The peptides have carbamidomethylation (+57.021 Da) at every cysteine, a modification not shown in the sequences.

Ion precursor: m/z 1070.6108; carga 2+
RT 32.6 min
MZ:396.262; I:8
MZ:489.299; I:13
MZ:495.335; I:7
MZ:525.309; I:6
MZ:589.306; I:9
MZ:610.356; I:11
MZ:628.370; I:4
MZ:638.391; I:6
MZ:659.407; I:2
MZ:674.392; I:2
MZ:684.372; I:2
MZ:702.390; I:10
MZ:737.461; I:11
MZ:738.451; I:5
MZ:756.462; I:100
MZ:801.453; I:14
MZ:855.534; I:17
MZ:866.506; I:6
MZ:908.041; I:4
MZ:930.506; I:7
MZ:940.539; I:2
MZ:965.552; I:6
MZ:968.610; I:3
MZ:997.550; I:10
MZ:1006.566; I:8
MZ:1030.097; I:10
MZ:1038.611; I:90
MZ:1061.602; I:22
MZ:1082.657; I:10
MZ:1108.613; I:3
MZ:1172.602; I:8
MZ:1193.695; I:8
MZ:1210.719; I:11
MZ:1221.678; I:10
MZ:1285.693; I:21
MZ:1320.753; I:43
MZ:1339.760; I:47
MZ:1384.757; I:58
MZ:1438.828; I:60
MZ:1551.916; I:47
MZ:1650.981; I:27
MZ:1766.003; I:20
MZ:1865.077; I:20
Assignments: {"y4": 489.30, "y6 +GI": 659.41, "y7 +P": 756.46, "y8 +V": 855.53, "y9 +I": 968.61, "y10 +N": 1082.66, "y11 +Q": 1210.72, "y12 +E": 1339.76, "y13 +V": 1438.83, "y14 +L": 1551.92, "y15 +V": 1650.98, "y16 +D": 1766.00, "y17 +V": 1865.08, "y18++ +M[+15.9949]": 1006.57, "b5": 589.31, "b6 +L": 702.39, "b7 +V": 801.45, "b8 +E": 930.51, "b10 +QN": 1172.60, "b11 +I": 1285.69, "b12 +V": 1384.76, "b18++": 997.55, "y7-H2O": 738.45, "y11-NH3": 1193.70, "b6-CH4SO": 638.39, "b6-H2O": 684.37, "b7-CH4SO": 737.46, "b11-CH4SO": 1221.68, "b12-CH4SO": 1320.75, "a6": 674.39, "parent-CH4SO++": 1038.61, "parent-H2O++": 1061.60, "internal-PGIK": 396.26, "internal-PGIKVD": 610.36}
First choice: KM[+15.9949]VDVLVEQNIVPGIKVDK - high, 99%
Modified residues: oxidation on M2; Chemical formula: C95H166N24O29S; Calculated mass: 2139.1973 Da; Bonds covered: 15 of 18; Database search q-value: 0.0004; Stretches of unproven order: G14-I15, K16-D18

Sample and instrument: Sampled organism(s): Arabidopsis thaliana. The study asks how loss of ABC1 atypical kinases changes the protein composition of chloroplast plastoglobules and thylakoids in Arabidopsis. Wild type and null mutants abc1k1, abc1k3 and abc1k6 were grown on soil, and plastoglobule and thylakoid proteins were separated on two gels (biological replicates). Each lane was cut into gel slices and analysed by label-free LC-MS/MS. Sample conditions: strain: Col-0; time: 2.5 weeks growth; medium: soil, 16 hour photoperiod. Proteins were subjected to digestion with trypsin. The peptides were measured on Q Exactive.